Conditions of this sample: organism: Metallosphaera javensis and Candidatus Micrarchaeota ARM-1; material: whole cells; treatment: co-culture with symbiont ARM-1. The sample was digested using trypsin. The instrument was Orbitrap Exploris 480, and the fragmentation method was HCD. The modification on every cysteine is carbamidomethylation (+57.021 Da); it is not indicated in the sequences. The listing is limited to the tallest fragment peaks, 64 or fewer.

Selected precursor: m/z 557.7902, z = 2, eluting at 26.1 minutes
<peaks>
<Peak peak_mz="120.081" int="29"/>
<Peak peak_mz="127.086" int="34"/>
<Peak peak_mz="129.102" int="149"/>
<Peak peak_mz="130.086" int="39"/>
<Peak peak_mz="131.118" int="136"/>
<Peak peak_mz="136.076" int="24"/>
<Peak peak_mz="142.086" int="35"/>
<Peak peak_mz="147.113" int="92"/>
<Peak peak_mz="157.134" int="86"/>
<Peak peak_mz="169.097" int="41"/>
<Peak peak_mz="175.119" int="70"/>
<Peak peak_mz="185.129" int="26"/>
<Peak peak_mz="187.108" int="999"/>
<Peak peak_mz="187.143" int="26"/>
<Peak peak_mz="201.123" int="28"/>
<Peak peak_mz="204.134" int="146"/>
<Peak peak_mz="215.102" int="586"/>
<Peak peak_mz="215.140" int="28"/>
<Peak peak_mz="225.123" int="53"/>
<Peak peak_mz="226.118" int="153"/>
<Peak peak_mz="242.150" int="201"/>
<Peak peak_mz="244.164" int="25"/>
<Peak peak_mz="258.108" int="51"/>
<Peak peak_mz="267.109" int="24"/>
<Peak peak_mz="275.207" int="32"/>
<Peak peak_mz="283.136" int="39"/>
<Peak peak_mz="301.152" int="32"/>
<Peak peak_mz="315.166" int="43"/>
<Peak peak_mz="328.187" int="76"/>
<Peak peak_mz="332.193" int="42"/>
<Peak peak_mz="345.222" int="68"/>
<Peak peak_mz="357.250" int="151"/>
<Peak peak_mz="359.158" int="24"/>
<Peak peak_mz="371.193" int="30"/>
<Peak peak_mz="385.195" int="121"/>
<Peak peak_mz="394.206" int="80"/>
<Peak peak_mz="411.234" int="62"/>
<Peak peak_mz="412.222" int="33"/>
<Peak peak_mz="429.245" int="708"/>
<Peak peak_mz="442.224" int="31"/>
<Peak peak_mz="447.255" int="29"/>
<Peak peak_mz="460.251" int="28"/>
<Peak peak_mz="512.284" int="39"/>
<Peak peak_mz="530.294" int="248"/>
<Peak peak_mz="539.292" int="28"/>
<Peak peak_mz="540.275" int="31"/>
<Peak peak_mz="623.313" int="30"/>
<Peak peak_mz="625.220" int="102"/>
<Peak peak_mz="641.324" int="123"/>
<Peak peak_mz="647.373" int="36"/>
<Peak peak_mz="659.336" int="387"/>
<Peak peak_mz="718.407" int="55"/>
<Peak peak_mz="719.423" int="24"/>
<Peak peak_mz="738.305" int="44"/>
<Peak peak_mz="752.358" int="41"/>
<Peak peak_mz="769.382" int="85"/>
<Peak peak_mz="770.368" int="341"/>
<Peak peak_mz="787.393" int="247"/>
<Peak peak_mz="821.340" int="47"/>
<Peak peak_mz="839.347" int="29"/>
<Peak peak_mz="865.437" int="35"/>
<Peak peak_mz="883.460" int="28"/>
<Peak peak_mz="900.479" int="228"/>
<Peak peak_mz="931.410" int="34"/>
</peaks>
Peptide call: DVLQETPQGK (99%)
Modified residues: none
Elemental formula: C47H79N13O18
Monoisotopic mass: 1113.5666 Da
Mass error: -0.7 ppm
Cleavages seen: 8 of 9
Order not fixed by the main ion series: D1-V2
Peak labels: 129.102 is y(1)-H2O, 130.086 is y(1)-NH3, 147.113 is y(1), 187.108 is a(2), 204.134 is y(2), 215.102 is b(2), 226.118 is PQ internal, 242.150 is LQ internal, 258.108 is QE internal, 315.166 is y(3)-NH3, 328.187 is b(3), 332.193 is y(3), 359.158 is QET internal, 371.193 is LQE internal, 385.195 is y(7)-H2O(2+), 411.234 is y(4)-H2O, 412.222 is y(4)-NH3, 429.245 is y(4), 512.284 is y(5)-H2O, 530.294 is y(5), 641.324 is y(6)-H2O, 659.336 is y(6), 769.382 is y(7)-H2O, 770.368 is y(7)-NH3, 787.393 is y(7), 883.460 is y(8)-NH3, 900.479 is y(8)